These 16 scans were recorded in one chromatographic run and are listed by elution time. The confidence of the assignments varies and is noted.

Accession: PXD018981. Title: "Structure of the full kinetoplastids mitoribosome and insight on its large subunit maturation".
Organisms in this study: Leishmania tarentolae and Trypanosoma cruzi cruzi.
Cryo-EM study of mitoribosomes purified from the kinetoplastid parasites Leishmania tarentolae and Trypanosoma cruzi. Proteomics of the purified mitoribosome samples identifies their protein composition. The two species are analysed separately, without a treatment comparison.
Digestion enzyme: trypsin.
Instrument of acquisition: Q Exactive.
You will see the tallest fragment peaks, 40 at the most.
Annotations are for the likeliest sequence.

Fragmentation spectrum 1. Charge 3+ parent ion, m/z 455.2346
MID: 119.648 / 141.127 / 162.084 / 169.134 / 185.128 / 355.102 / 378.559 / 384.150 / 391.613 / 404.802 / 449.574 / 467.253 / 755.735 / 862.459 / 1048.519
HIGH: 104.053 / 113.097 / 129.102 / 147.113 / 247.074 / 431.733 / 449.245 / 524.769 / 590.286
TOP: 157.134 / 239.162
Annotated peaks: y1 +K (147.113), y8 (862.459), y8(2+) (431.733), y9(2+) +A (467.253), y10 +D (1048.519), y10(2+) (524.769), y11(2+) +M (590.286), b2 +AL (185.128), y1-18 (129.102), a2 (157.134), internal MD (247.074), imm. M (104.053)
Shortlist: {"ALMDASSKQGVEK": 0.90}
Mods: none
Bond coverage: 5 of 12
Measured neutral mass: 1362.682 Da
Order taken from the database: A1-L2, S6-E12

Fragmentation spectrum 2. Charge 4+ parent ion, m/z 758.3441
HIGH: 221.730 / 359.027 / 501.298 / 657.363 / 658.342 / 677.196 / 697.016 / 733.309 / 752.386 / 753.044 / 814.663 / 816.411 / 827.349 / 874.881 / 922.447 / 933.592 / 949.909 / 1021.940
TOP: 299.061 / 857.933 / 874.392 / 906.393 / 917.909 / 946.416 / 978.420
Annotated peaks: y11(2+) (733.309), y15(2+) (906.393), y16(2+) +S (949.909), y17(2+) +G (978.420), y18(2+) +S (1021.940), b5 (501.298), b8 +EAD (816.411), y15-64(2+) (874.392), y16-64(2+) (917.909), y17-64(2+) (946.416)
Shortlist: {"KTSAIEADATSGSGSTTM[+15.9949]EEEQRQQSER": 0.90}
Mods: oxidation on M18
Bond coverage: 7 of 27
Measured neutral mass: 3029.347 Da
Order taken from the database: K1-I5, E6-D8, A9-T10, G14-T17, M18-R28

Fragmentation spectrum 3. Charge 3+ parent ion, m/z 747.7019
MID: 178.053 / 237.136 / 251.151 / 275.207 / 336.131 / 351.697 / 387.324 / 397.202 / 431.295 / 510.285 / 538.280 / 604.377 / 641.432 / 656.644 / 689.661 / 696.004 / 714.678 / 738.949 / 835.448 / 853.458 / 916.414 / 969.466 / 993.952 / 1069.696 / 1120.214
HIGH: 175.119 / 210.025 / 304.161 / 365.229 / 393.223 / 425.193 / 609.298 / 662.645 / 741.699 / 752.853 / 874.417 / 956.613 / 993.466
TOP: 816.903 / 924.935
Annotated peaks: y1 +R (175.119), y2 +E (304.161), y5(2+) +IRE (351.697), y12(2+) (752.853), y13(2+) +K (816.903), y14(2+) +D (874.417), y15(2+) +T (924.935), y16(2+) +H (993.466), y16(3+) (662.645), y18(3+) +GV (714.678), b4 (393.223), b6 +TD (609.298), b17(2+) (969.466), y15-17(2+) (916.414), a4 (365.229), parent-18(3+) (741.699), internal VH (237.136)
Shortlist: {"VGVHTDKSAEAWEEIREER": 0.90}
Mods: none
Bond coverage: 9 of 18
Measured neutral mass: 2240.084 Da
Order taken from the database: G2-V3, S8-E14, I15-E17
Likely co-fragmented peptide: VGMHITTIPIGVKK [z=2] - y2 (275.207), b4 (425.193), y4 (431.295), b5 (538.280), y6 (641.432), b8 (853.458), y9 (956.613), y10 (1069.696)

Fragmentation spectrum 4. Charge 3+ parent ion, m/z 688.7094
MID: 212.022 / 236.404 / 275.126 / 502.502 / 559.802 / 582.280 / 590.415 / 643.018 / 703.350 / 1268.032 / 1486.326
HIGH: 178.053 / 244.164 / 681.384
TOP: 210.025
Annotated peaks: y2 +PK (244.164), y11(2+) (681.384), y16(3+) (643.018), b2 +HH (275.126), b6 (703.350)
Shortlist: {"HHVLTDPPKPIQWRDPK": 0.60}
Measured neutral mass: 2063.106 Da

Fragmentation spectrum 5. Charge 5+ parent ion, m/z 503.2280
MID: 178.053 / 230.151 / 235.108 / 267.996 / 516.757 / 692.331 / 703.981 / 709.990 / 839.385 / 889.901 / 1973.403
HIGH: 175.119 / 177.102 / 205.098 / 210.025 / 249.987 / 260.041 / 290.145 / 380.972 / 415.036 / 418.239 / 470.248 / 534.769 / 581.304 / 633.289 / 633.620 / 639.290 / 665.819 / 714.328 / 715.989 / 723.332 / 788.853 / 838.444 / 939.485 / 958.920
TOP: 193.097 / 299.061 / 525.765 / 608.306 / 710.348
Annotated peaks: y1 +R (175.119), y2 +D (290.145), y3 +K (418.239), y4 +Y (581.304), y5 +E (710.348), y6 +K (838.444), y7 +T (939.485), y7(2+) (470.248), y8(2+) +E (534.769), y9(2+) +F (608.306), y10(2+) +D (665.819), y11(2+) +D (723.332), y12(2+) +M (788.853), y14(2+) +TT (889.901), y15(3+) +H (639.290), b2 +FG (205.098), y5-18 (692.331), y8-18(2+) (525.765), y11-18(2+) (714.328), a2 (177.102), internal TK (230.151)
Shortlist: {"FGYTQHTTMDDFETKEYKDR": 0.99}
Mods: none
Bond coverage: 15 of 19
Measured neutral mass: 2511.104 Da
Order taken from the database: F1-G2, Y3-Q5

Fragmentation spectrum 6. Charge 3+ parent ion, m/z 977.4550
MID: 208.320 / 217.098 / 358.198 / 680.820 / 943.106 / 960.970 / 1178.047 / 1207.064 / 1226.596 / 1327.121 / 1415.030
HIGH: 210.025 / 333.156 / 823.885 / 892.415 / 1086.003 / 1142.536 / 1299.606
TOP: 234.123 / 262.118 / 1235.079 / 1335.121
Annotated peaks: y11(2+) (680.820), y14(2+) +AQS (823.885), y15(2+) +H (892.415), y18(2+) +SYH (1086.003), y19(2+) +I (1142.536), y20(2+) +A (1178.047), y22(2+) +GG (1235.079), y23(2+) +E (1299.606), y24(2+) +A (1335.121), b2 +NF (262.118), b3 +A (333.156), a2 (234.123)
Shortlist: {"NFAEGGAISYHHAQSPMEYAEATHRR": 0.90}
Mods: none
Bond coverage: 9 of 25
Measured neutral mass: 2929.343 Da
Order taken from the database: N1-F2, S9-H11, A13-S15, P16-R26

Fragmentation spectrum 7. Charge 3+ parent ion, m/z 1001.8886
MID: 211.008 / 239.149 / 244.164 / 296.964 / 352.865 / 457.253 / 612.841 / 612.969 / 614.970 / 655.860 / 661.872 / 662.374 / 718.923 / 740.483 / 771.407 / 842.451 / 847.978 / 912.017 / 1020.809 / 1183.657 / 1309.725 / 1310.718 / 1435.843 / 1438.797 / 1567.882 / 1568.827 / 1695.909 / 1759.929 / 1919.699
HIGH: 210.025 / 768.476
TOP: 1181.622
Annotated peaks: y4 (457.253), y8 (771.407), y9 +A (842.451), y12 +PEL (1181.622), y13 +K (1309.725), y15 +MQ (1568.827), b7 (768.476), b12(2+) (661.872), b13 +L (1435.843), b15(2+) +MQ (847.978), b16(2+) +K (912.017), a7 (740.483), b12(2+) iso1 (662.374), y13 iso1 (1310.718)
Shortlist: {"IRDKAAIPTQEVLMQKPELAAGSVPNAR": 0.90}
Mods: none
Bond coverage: 8 of 27
Measured neutral mass: 3002.644 Da
Order taken from the database: I1-I7, P8-V12, M14-Q15, P17-L19, A21-V24, P25-R28

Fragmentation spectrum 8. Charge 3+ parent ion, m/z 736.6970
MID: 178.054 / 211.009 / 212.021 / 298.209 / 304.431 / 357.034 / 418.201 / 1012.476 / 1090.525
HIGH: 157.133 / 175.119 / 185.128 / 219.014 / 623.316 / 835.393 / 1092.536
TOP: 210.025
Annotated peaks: y1 +R (175.119), y5 (623.316), y7 +PD (835.393), y7(2+) (418.201), y10 +SAV (1092.536), y18(2+) (1012.476), b2 +AL (185.128), b3 +L (298.209), a2 (157.133)
Shortlist: {"ALLTC[+57.0215]GYTHVSAVPDAVYDR": 0.90}
Mods: carbamidomethylation on C5
Bond coverage: 6 of 19
Measured neutral mass: 2207.069 Da
Order taken from the database: A1-L2, T4-V10, S11-V13, P14-D15, A16-D19

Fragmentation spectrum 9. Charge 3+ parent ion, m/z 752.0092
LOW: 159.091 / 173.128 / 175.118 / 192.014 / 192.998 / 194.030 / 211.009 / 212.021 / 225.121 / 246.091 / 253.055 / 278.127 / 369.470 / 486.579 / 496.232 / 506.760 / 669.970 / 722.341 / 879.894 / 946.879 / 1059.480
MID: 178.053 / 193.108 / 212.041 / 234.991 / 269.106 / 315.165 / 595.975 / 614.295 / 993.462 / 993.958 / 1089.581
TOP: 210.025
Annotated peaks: y1 +R (175.118), y10(2+) (614.295), y12(2+) +TD (722.341), y14(2+) +WE (879.894), y16(2+) +NL (993.462), b2 +HM (269.106), b4 +NL (496.232), imm. W (159.091), y16(2+) iso1 (993.958)
Shortlist: {"HMNLWETDTDASNNRFFR": 0.90}
Mods: none
Bond coverage: 5 of 17
Measured neutral mass: 2253.006 Da
Order taken from the database: H1-M2, N3-L4, W5-E6, T7-D8, T9-F17

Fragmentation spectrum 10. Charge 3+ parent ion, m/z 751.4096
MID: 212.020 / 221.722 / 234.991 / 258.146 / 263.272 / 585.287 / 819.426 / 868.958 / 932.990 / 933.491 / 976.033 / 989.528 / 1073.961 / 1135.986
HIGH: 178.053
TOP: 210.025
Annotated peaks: b9(2+) (585.287), b14(2+) (819.426), b15(2+) +V (868.958), b16(2+) +Q (932.990), b17(2+) +I (989.528), y2-17 (258.146), b16(2+) iso1 (933.491)
Shortlist: {"TEREVRWPDVINAAVQIQK": 0.90}
Mods: none
Bond coverage: 5 of 18
Measured neutral mass: 2251.207 Da
Order taken from the database: T1-D9, V10-A14, Q18-K19

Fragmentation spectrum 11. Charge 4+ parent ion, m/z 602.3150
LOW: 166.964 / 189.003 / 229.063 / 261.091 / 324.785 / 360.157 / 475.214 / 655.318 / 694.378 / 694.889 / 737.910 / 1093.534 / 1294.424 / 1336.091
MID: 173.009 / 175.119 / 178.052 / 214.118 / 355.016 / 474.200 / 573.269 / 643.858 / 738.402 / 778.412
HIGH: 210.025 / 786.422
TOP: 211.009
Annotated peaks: y1 +R (175.119), y10(2+) (643.858), y11(2+) +T (694.378), y13(2+) +PS (786.422), b2 +VN (214.118), b4 +ME (474.200), b5 +V (573.269), internal MEV (360.157)
Shortlist: {"VNMEVVYPSTPAQYFHVLRR": 0.90}
Mods: none
Bond coverage: 7 of 19
Measured neutral mass: 2405.231 Da
Order taken from the database: V1-N2, M3-E4, V6-Y7, P8-S9, P11-R19

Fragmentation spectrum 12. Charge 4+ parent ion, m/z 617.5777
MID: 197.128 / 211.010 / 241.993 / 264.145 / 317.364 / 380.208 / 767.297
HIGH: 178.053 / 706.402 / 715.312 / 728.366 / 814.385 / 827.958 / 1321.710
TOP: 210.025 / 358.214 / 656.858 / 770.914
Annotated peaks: y6 (728.366), y11(2+) (656.858), y12(2+) +V (706.402), y13(2+) +E (770.914), b5 (715.312), b6 +V (814.385), internal VP (197.128)
Shortlist: {"QRDWEVIEVPFRLAPAEQQR": 0.90}
Mods: none
Bond coverage: 6 of 19
Measured neutral mass: 2466.282 Da
Order taken from the database: Q1-E5, P10-A14, P15-R20

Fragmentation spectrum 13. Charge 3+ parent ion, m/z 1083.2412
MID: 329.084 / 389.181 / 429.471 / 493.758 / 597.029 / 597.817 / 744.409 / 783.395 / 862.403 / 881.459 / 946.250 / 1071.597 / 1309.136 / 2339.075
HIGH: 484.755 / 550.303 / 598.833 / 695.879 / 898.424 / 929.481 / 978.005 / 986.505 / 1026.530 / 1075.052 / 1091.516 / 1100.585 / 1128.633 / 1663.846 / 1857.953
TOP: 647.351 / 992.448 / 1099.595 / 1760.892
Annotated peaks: y8 (992.448), y9 +V (1091.516), y14 (1663.846), y15 +P (1760.892), y16 +P (1857.953), y16(2+) (929.481), y17(2+) +P (978.005), y18(2+) +P (1026.530), y19(2+) +P (1075.052), b9 (986.505), b9(2+) (493.758), b10 +I (1099.595), b10(2+) (550.303), b11(2+) +P (598.833), b12(2+) +P (647.351), b13(2+) +P (695.879), b14(2+) +P (744.409), b21(2+) (1128.633), b9-18(2+) (484.755), a10 (1071.597)
Shortlist: {"AVVELC[+57.0215]ASRIPPPPPPVFTKVPEEAYMPR": 0.90}
Mods: carbamidomethylation on C6
Bond coverage: 9 of 28
Measured neutral mass: 3246.702 Da
Order taken from the database: A1-R9, P16-K20, P22-R29

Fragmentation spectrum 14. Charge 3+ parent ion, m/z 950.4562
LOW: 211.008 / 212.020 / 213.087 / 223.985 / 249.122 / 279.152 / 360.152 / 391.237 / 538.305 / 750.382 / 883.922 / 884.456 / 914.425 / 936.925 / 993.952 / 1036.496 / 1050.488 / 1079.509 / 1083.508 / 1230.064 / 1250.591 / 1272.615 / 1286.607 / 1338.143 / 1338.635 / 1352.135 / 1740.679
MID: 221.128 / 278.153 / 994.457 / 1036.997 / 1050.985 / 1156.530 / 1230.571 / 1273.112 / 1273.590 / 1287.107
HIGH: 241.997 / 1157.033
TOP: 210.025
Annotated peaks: y2 +MK (278.153), y3 +I (391.237), y4 +F (538.305), y6 +PD (750.382), y21(2+) (1250.591), b2 +TF (249.122), b16(2+) (936.925), b17(2+) +N (993.952), b18(2+) +L (1050.488), b20(2+) +PD (1156.530), b21(2+) +F (1230.064), b22(2+) +I (1286.607), b23(2+) +M (1352.135), a2 (221.128), internal PDF (360.152), b17(2+) iso1 (994.457), b18(2+) iso1 (1050.985), b20(2+) iso1 (1157.033), b22(2+) iso1 (1287.107)
Shortlist: {"TFTGYPMREMRPGYGQNLPDFIMK": 0.90}
Mods: none
Bond coverage: 9 of 23
Measured neutral mass: 2848.347 Da
Order taken from the database: T1-F2, G4-Q16, P19-D20

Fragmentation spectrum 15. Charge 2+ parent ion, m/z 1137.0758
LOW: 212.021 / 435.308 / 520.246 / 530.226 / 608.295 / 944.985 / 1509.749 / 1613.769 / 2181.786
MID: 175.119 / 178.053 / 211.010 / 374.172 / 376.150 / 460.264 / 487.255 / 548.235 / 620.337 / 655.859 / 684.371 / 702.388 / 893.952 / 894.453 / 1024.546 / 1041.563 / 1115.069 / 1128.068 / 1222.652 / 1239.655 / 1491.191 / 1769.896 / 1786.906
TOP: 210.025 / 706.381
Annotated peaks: y1 +R (175.119), y3 +RE (460.264), y5 +LE (702.388), y8 +PLE (1041.563), y10 +PT (1239.655), y10(2+) (620.337), y11(2+) +A (655.859), y12(2+) +T (706.381), y15 +PYD (1786.906), y15(2+) (893.952), b3 +[-17.0265]-QVY (374.172), b4 +L (487.255), y5-18 (684.371), y8-17 (1024.546), y10-17 (1222.652), y13-17 (1509.749), y15-17 (1769.896), parent-18(2+) (1128.068), internal PYD (376.150), internal PYDTA (548.235), y15(2+) iso1 (894.453)
Shortlist: {"[-17.0265]-QVYLPYDTAPTPLELERER": 0.99}
Mods: cyclisation to pyroglutamate on the N-terminus
Bond coverage: 9 of 18
Measured neutral mass: 2272.137 Da
Order taken from the database: Q1-Y3, P5-D7, P10-T11, P12-E14, L15-E16, R17-E18

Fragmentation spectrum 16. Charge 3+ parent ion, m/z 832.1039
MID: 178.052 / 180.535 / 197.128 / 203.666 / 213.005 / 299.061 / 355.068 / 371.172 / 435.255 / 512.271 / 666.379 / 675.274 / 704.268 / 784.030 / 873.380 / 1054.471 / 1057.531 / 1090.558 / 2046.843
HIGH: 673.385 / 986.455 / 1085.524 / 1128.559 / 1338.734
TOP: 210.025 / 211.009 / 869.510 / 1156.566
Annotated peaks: y6 (673.385), y8 +PV (869.510), y8(2+) (435.255), y12 (1338.734), b5 (675.274), b7 +PT (873.380), b8 +L (986.455), b9 +V (1085.524), b10 +A (1156.566), a9 (1057.531), a10 (1128.559), internal VP (197.128), internal PSW (371.172), internal PVLENL (666.379)
Shortlist: {"[-17.0265]-QYERDPTLVAPSWVPVLENLGK": 0.90}
Mods: cyclisation to pyroglutamate on the N-terminus
Bond coverage: 7 of 21
Measured neutral mass: 2493.290 Da
Order taken from the database: Q1-D5, P6-T7, P11-V14, P15-V16, L17-K22